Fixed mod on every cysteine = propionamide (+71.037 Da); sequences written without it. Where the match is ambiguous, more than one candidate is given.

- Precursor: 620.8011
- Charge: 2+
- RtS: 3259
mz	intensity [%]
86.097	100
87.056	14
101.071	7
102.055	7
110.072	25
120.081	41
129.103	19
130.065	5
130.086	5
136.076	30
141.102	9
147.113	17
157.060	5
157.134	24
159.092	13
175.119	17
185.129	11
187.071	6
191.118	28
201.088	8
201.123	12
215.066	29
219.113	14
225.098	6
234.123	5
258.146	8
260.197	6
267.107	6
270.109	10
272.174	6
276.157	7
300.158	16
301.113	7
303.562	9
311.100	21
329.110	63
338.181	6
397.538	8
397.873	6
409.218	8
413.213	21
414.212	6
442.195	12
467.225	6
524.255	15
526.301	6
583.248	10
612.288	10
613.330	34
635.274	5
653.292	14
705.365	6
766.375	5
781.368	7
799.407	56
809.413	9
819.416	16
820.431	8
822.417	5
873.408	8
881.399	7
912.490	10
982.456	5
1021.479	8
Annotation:
immonium L/I: 86.097
immonium N: 87.056
immonium E: 102.055
immonium H: 110.072
y1-H2O: 129.103
y1-NH3: 130.086
y1: 147.113
immonium W: 159.092
a2: 187.071
internal-SL: 201.123
b2: 215.066
y2-H2O: 258.146
internal-HE: 267.107
y2: 276.157
a3: 301.113
b3-H2O: 311.100
b3: 329.110
internal-SLH: 338.181
y3: 413.213
internal-NLW: 414.212
b4: 442.195
internal-SLHE: 467.225
y4: 526.301
precursor-NH3++: 612.288
y5: 613.330
y6: 799.407
y7: 912.490
Candidate sequences:
- (+27.99)-DANLWSLHEK - 80%

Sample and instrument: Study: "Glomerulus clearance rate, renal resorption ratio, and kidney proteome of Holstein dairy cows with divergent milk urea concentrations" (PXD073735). The sample material stems from Bos taurus. Conditions of this sample: strain: German Holstein; material: kidney cortex and medulla; medium: total mixed ration, 15% crude protein. Enzymatic digestion was performed using trypsin. The mass spectrometer was Q Exactive HF.